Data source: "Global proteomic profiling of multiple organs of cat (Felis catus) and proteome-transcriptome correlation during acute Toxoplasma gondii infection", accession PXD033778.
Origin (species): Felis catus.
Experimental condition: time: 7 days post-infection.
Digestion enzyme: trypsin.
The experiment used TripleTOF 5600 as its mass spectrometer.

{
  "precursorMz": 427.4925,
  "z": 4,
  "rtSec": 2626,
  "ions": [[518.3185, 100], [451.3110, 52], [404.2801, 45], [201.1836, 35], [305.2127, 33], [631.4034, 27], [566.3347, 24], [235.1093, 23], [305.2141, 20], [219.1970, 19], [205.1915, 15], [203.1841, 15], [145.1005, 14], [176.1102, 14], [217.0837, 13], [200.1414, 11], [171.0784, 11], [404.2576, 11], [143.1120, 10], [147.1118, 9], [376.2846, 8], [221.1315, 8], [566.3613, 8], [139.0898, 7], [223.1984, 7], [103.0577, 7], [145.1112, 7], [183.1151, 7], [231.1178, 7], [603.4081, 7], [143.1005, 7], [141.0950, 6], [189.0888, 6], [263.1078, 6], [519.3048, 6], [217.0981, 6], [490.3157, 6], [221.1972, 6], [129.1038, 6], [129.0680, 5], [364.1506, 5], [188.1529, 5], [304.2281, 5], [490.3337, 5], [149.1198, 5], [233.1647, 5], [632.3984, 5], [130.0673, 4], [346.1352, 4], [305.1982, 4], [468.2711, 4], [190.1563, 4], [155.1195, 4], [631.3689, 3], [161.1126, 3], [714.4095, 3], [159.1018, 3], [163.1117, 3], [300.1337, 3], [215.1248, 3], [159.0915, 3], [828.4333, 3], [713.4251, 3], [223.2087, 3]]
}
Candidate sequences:
1. [iTRAQ8plex]-VNLFTDFDK[iTRAQ8plex] | 99%
Formula: C65[13C]14H123N17[15N]2O22 | Error: -5.4 ppm | Matched intensity: 42% | Backbone bonds with an ion: 7 of 8 | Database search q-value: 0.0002 | Species: Felis catus | Observed mass: 1705.941 Da | Order not shown by the fragments: F4-T5
Peak annotations:
ion	m/z
b2	518.32
y1	451.31
b1	404.28
intact tag	305.21
b3	631.40
y2	566.33
a1	376.28
a3	603.41
a2	490.33
y4	828.43
y3	713.43